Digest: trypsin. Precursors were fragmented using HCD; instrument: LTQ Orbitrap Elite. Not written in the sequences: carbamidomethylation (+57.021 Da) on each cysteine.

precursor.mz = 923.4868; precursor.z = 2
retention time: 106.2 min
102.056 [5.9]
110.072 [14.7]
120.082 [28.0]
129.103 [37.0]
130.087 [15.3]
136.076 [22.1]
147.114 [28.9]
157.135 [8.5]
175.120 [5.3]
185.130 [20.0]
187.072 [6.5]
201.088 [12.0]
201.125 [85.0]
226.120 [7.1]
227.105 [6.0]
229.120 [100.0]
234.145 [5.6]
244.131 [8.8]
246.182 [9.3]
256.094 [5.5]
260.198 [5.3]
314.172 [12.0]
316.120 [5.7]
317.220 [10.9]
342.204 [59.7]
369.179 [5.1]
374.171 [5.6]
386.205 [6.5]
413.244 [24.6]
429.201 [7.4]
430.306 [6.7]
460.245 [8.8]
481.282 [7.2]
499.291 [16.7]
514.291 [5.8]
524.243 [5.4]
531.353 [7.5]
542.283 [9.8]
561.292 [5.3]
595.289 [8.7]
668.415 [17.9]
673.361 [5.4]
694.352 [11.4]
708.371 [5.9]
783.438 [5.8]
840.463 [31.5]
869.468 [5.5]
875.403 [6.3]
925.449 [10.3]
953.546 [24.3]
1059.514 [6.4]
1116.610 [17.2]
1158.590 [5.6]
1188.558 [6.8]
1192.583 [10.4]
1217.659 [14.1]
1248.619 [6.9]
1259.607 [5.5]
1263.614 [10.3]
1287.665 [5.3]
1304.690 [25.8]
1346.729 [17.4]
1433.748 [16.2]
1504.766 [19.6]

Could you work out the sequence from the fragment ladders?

For the precursor at m/z 923.4868 in charge state 2+, the neutral mass is 1844.959 Da.

y ions in order from the C-terminus, measured from water plus a proton (19.018):
y1 147.114: +128.096 = K
y2 246.182: +99.068 = V
y3 317.220: +71.038 = A
y4 430.306: +113.086 = L/I
y5 531.353: +101.047 = T
y6 668.415: +137.062 = H
y7 783.438: +115.023 = D
y8 840.463: +57.025 = G
y9 953.546: +113.083 = L/I
y10 1116.610: +163.064 = Y
y11 1217.659: +101.049 = T
y12 1304.690: +87.031 = S
y14 1504.766: +200.076 = a gap that could be A + E
What remains between the final y ion and the whole peptide (MH+)? 341.20 = an open gap

b ions read from the N-terminal end; the starting point is a proton (1.007):
b2 229.120: +228.113 = a gap that could be D + L/I, or E + V, or M + P
b3 342.204: +113.084 = L/I
b4 413.244: +71.040 = A
b5 542.283: +129.039 = E

Result: (228.113 Da)LAESTYLGDHTLAVK, incomplete where a mass is shown. Read L as L or I.

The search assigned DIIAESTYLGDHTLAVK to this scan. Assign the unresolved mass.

228.113 = DI (calculated 228.111)
The peptide's calculated mass is 1844.952 Da.

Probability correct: 0.99
Peak annotations: y1 = 147.114 | y2 = 246.182 | y3 = 317.220 | y4 = 430.306 | y5 = 531.353 | y6 = 668.415 | y7 = 783.438 | y8 = 840.463 | y9 = 953.546 | y10 = 1116.610 | y11 = 1217.659 | y12 = 1304.690 | y14 = 1504.766 | b2 = 229.120 | b3 = 342.204 | b4 = 413.244 | b5 = 542.283 | y1-H2O = 129.103 | y1-NH3 = 130.087 | y12-NH3 = 1287.665 | y13-H2O^2+ = 708.371 | a2 = 201.125 | a5 = 514.291 | internal-IA-CO = 157.135 | internal-IA = 185.130 | internal-AE = 201.088 | internal-IAE = 314.172 | imm. E = 102.056 | imm. H = 110.072 | imm. Y = 136.076